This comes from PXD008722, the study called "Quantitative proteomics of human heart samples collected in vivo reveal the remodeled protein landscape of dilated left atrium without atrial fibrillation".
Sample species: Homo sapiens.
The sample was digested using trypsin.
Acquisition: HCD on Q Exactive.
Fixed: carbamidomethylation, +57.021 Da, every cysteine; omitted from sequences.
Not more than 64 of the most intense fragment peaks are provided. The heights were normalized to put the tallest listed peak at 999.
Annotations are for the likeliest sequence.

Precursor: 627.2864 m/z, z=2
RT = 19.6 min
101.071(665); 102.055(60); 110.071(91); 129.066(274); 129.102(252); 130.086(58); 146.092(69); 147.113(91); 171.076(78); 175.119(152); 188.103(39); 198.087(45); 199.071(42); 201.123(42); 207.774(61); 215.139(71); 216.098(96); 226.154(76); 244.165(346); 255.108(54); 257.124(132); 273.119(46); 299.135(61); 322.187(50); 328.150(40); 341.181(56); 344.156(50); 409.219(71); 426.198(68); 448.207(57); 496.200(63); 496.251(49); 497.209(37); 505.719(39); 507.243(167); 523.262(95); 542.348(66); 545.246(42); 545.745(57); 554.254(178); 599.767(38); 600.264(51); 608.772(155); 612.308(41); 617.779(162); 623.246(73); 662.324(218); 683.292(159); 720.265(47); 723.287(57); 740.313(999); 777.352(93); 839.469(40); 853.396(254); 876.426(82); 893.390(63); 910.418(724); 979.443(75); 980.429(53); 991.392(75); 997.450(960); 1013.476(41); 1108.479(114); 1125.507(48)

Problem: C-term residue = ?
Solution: The residue is arginine (R).

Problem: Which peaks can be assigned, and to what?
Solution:
y6	740.313
y9	997.450
y8	910.418
a2	101.071
b2	129.066
y7	853.396
b7-NH3	554.254
y5	683.292
y1	175.119
b3	257.124
y10-NH3	1108.479
internal QS	216.098
y4	523.262
y9-H2O	979.443
y3	409.219
y8-NH3	893.390
y6-NH3	723.287
internal QSG-H2O	255.108
y9-NH3	980.429
b4	344.156
y2	322.187
b6-H2O	496.251
y10	1125.507
internal QSG	273.119
internal QS-H2O	198.087
internal QS-CO	188.103

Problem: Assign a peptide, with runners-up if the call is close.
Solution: GAQSGLGCNSFR
ID confidence: 0.99

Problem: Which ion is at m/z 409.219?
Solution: m/z 409.219 is y3: the last 3 residues (SFR), charge 1+.